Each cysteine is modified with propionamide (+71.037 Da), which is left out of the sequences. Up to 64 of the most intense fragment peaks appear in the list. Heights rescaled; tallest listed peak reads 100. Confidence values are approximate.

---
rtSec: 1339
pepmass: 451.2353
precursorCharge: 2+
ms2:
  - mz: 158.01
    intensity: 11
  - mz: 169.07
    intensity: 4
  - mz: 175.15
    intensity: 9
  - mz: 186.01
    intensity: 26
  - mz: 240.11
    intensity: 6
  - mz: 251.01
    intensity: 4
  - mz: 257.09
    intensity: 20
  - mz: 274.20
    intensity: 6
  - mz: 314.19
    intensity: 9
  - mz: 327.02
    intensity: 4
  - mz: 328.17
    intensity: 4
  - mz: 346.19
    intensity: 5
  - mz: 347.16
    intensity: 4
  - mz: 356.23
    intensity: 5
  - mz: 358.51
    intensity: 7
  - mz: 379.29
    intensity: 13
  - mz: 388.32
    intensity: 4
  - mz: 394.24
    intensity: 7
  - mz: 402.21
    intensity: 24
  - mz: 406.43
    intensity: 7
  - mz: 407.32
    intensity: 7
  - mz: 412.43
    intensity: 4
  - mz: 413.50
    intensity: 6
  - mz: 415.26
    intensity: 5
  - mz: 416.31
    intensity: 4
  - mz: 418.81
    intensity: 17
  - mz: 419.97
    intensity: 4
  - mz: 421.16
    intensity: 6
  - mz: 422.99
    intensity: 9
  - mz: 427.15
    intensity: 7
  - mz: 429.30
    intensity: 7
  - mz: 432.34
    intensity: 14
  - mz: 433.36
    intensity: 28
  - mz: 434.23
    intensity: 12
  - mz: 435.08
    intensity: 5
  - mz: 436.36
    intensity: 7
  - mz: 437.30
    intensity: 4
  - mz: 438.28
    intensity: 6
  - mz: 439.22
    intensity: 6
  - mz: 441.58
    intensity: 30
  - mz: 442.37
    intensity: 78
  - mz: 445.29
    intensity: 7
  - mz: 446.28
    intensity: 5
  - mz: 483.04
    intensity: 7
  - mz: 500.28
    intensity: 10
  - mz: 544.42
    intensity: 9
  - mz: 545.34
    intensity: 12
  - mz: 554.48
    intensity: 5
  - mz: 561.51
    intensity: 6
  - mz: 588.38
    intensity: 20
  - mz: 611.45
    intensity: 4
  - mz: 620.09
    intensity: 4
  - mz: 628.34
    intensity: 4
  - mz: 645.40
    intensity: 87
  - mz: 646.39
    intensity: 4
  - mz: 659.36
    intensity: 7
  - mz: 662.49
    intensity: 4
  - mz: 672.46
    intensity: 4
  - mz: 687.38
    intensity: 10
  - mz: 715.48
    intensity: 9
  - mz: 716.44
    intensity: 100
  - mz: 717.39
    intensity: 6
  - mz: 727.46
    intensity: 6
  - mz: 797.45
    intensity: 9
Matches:
- NAAGWQVR, near certain, 99%
Modified residues: none; Formula: C39H60N14O11; Theoretical neutral mass: 900.4566 Da; Precursor error: -0.6 ppm; Intensity explained: 54%; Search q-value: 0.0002; Order not shown by the fragments: N1-A2
Assignments:
- 175.15: y1
- 274.20: y2
- 402.21: y3
- 588.38: y4
- 645.40: y5
- 716.44: y6
- 186.01: b2
- 257.09: b3
- 314.19: b4
- 500.28: b5
- 727.46: b7
- 169.07: b2-NH3
- 240.11: b3-NH3
- 158.01: a2 or y1-NH3
- 442.37: precursor-H2O++
- 646.39: y5 13C
- 717.39: y6 13C

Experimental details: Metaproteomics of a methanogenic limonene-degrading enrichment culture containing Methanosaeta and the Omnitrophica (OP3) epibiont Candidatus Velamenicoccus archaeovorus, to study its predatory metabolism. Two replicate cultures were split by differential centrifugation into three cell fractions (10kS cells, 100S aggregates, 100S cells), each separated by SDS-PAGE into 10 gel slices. The sample: run type: fraction series; organism: Methanosaeta and Candidatus Velamenicoccus archaeovorus (enrichment culture); material: cells; medium: methanogenic medium with limonene as carbon source; extract: 10 000 S pellet (10kS cells); fraction: gel slice 02. Protease for the digest: trypsin. The spectra come from LTQ Orbitrap Velos, and fragmentation was by CID. The fragment scans are low resolution (about ±0.5 m/z).